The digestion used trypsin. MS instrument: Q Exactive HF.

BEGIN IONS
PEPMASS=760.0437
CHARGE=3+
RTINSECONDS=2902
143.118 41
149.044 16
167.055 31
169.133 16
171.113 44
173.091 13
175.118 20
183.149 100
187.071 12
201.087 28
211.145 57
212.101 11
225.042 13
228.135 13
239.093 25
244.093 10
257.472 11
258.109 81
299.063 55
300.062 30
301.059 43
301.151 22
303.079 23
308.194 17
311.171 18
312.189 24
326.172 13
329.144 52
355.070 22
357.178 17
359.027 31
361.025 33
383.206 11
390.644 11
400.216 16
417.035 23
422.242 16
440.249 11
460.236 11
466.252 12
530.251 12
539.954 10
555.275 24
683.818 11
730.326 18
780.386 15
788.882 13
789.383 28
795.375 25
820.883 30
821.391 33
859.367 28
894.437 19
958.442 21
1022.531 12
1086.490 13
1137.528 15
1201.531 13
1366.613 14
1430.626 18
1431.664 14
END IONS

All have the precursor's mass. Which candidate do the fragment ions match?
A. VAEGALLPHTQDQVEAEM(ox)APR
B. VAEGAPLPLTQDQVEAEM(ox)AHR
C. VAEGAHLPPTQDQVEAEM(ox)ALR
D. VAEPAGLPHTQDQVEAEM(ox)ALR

Selected: B, VAEGAPLPLTQDQVEAEM(ox)AHR. Matches (b and y ions) = 3 for A, 11 for B, 3 for C and 3 for D.

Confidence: almost certain
Interpreted peaks:
143.118  a2
171.113  b2
175.118  y1
357.178  b4
466.252  y4-CH4SO
530.251  y4
730.326  y6
788.882  y14-CH4SO^2
795.375  y7-CH4SO
820.883  y14^2
821.391  y14^2 isotope
859.367  y7
894.437  y8-CH4SO
958.442  y8
1086.490  y9
1137.528  y10-CH4SO
1201.531  y10
1430.626  y12